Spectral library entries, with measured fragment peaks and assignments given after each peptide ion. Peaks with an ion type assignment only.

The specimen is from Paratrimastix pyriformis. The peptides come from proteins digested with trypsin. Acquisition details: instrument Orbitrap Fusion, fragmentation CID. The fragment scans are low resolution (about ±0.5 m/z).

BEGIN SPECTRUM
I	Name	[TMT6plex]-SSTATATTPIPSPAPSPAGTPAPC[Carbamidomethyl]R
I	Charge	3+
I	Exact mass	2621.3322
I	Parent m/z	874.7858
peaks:
432.29	27 = y3
463.86	20 = y9^2
466.95	104 = b8-H2O^2
556.04	59 = y11^2
580.97	72 = b10^2
600.29	64 = y5
601.29	20 = y5 isotope
640.03	102 = y13^2
723.16	123 = y15-H2O^2
732.18	1000 = y15^2
748.56	30 = b6
758.42	23 = y7
837.29	211 = y17^2
932.54	30 = b8-H2O
950.55	122 = b8
951.67	60 = b8 isotope
1110.62	39 = y11
1111.70	24 = y11 isotope
1160.73	356 = b10
1161.89	259 = b10 isotope
1278.74	25 = y13
1279.77	18 = y13 isotope
1462.85	79 = y15
1463.86	71 = y15 isotope
1672.95	11 = y17
END SPECTRUM
Estimated confidence: confident

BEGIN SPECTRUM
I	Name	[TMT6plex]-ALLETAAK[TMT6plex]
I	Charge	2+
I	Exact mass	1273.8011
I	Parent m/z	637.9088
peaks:
273.30	64 = a1
301.30	245 = b1
376.29	422 = y1
377.41	63 = y1 isotope
386.31	74 = a2
414.27	384 = b2
447.35	299 = y2
518.35	235 = y3
527.32	347 = b3
619.48	604 = y4
629.16	1000 = prec-H2O^2
656.41	397 = b4
730.54	64 = y5-H2O
748.40	447 = y5
757.36	157 = b5
758.27	64 = b5 isotope
828.57	208 = b6
861.55	389 = y6
899.69	258 = b7
974.75	280 = y7
END SPECTRUM
Estimated confidence: confident

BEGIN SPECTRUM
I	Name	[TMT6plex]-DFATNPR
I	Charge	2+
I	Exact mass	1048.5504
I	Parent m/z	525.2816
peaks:
158.09	41 = y1-NH3
175.18	81 = y1
254.17	35 = y2-H2O
272.26	268 = y2
345.32	568 = b1
369.21	107 = y3-NH3
386.26	44 = y3
487.06	142 = y4
492.34	142 = b2
516.32	673 = prec-H2O^2
535.35	31 = a3
558.23	132 = y5
563.21	185 = b3
646.25	91 = b4-H2O
664.34	246 = b4
705.43	828 = y6
750.35	97 = a5
760.38	219 = b5-H2O
778.28	1000 = b5
875.34	69 = b6
END SPECTRUM
Estimated confidence: confident